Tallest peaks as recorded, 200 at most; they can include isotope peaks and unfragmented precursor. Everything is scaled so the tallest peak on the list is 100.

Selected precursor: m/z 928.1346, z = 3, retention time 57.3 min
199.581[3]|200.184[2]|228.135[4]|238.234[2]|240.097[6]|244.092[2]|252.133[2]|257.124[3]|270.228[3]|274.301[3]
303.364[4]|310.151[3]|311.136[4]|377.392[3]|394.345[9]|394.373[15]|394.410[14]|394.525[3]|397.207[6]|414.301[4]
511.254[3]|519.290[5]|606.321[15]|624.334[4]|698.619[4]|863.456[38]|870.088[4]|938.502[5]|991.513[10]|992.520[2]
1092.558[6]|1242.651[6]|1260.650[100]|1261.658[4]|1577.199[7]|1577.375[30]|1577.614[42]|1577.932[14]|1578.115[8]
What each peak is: 519.29 is y5+; 606.32 is y6+; 863.46 is y9+; 991.51 is y10+; 1092.56 is y11+; 1260.65 is y13+; 257.12 is b2+; 1242.65 is y13-H2O+; 240.10 is b2-NH3+; 310.15 is b3-H2O+; 311.14 is b3-NH3+; 228.14 is NL internal; 244.09 is EN internal; 397.21 is PGLE internal; 624.33 is PGLENL internal; 992.52 is y10+ iso1; 1261.66 is y13+ iso1
Call: QQAPGLENLSLNEQPATQGSISGSSLR (0.90)
PTMs: none; Bond coverage: 7 of 26; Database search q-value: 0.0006; Source protein: dynamin GTPase (G4V9Q0); Precursor neutral mass: 2781.382 Da; Order not shown by the fragments: A3-Q14, P15-A16, G19-I21, G23-R27

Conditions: The sample was prepared from Schistosoma mansoni. The sample: material: esophageal fragment of adult worm; time: adult, 45 days after mouse infection. Proteins were digested with trypsin. Recorded on Q Exactive HF.